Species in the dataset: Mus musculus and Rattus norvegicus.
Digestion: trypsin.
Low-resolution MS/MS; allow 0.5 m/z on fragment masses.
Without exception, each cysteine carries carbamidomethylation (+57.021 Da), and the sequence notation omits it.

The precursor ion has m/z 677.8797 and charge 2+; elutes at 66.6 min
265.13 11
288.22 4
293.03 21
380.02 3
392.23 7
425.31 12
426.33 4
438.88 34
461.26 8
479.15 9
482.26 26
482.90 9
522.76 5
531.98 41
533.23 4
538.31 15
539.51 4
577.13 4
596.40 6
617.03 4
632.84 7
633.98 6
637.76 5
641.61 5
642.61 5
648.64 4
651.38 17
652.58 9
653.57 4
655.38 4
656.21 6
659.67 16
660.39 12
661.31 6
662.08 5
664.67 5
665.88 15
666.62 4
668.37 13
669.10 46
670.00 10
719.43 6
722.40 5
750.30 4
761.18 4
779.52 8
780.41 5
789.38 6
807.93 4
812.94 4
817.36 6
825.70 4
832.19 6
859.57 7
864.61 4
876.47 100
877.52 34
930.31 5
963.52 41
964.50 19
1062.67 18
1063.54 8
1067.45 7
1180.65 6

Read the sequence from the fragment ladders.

The precursor, m/z 677.8797 with charge state 2+, has neutral mass 1353.745 Da.

Beginning at water plus a proton (19.018), read the y ions from the C-terminus:
y2 288.22: +269.20 = a mass that would fit L/I + R
y3 425.31: +137.09 = H
y4 538.31: +113.00 = L/I
y5 651.38: +113.07 = L/I
y6 722.40: +71.02 = A
y7 779.52: +57.12 = G
y8 876.47: +96.95 = P
y9 963.52: +87.05 = S
y10 1062.67: +99.15 = V
The last y ion falls 292.08 short of MH+, which corresponds to a mass that would fit E + Y

The b-ion series, read from the N-terminus, with a start of 1.007 (one proton):
b2 293.03: +292.02 = a mass that would fit E + Y
b3 392.23: +99.20 = V
b4 479.15: +86.92 = S
b(n) 817.36: +338.21 = a gap of unknown composition
b(n) 930.31: +112.95 = L/I
b(n) 1067.45: +137.14 = H
b(n) 1180.65: +113.20 = L/I
The gap from the last b ion to the whole peptide (MH+, less water) is 156.09, which corresponds to R

These steps get as far as {292.02}VSPGALLHLR, leaving the gaps open. L is written for L/I.

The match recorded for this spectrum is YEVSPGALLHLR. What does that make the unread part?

292.02: YE, 292.106 by calculation
Whole peptide: calculated 1353.740 Da, measured 1353.745.

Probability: 0.99
Assigned peaks:
  265.13 a2
  288.22 y2
  293.03 b2
  392.23 b3
  425.31 y3
  426.33 y3 13C
  438.88 y8^2
  461.26 b4-18
  479.15 b4
  482.26 y9^2
  531.98 y10^2
  538.31 y4
  596.40 y11^2
  651.38 y5
  669.10 parent-18^2
  722.40 y6
  779.52 y7
  780.41 y7 13C
  789.38 a8
  817.36 b8
  876.47 y8
  877.52 y8 13C
  930.31 b9
  963.52 y9
  964.50 y9 13C
  1062.67 y10
  1063.54 y10 13C
  1067.45 b10
  1180.65 b11